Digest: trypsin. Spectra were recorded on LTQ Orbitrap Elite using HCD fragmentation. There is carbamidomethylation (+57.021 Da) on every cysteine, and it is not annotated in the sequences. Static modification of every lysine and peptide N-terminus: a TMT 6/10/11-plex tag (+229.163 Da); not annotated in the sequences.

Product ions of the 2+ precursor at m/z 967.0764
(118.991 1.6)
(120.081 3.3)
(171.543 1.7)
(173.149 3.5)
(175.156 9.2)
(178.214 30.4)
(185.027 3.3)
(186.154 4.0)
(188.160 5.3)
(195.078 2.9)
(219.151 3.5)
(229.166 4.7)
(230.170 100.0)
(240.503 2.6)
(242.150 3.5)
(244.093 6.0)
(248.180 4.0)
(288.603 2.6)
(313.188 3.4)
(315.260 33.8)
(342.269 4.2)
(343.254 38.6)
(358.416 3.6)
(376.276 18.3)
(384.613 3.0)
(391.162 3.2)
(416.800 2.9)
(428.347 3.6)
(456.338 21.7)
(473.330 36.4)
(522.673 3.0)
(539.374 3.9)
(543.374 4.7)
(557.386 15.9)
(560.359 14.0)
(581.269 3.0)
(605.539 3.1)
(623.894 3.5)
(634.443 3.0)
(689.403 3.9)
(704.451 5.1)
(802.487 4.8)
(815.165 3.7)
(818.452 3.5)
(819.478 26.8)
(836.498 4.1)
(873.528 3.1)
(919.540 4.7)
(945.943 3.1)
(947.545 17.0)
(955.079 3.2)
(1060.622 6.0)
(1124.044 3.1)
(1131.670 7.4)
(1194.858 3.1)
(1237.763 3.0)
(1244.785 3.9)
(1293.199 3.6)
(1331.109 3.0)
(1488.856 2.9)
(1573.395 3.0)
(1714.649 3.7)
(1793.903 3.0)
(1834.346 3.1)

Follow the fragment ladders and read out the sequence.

The precursor, m/z 967.0764 with charge state 2+, has neutral mass 1932.138 Da.

From a start of water plus a proton (19.018), the y ions read from the C-terminal end:
y1 376.276: +357.258 = K(+229.16)
y2 473.330: +97.054 = P
y3 560.359: +87.029 = S
y4 689.403: +129.044 = E
y5 802.487: +113.084 = L/I
y6 873.528: +71.041 = A
Beyond the last y ion, up to the whole peptide (MH+): 1059.62 = a stretch of undetermined residues

The b series goes from the N-terminus, and its starting value is a proton (1.007):
b1 343.254: +342.247 = L/I with the terminal +229.16
b2 456.338: +113.084 = L/I
b3 557.386: +101.048 = T
b4 704.451: +147.065 = F
b5 819.478: +115.027 = D
b6 947.545: +128.067 = Q
b7 1060.622: +113.077 = L/I
b8 1131.670: +71.048 = A

ILTFDQLALESPK, calculated mass 1932.134 Da, is the peptide that was matched. The mass differences alone cannot distinguish L from I.

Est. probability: 0.99
Annotated peaks:
intact tag: 230.170
b1: 343.254
y2: 473.330
a1: 315.260
b5: 819.478
b2: 456.338
y1: 376.276
b6: 947.545
b3: 557.386
y3: 560.359
b8: 1131.670
b7: 1060.622
internal DQ: 244.093
b4: 704.451
y5: 802.487
a6: 919.540
y4: 689.403
b3-H2O: 539.374
a2: 428.347
internal QL: 242.150
internal QLA: 313.188
imm F: 120.081
internal FDQ: 391.162
y6: 873.528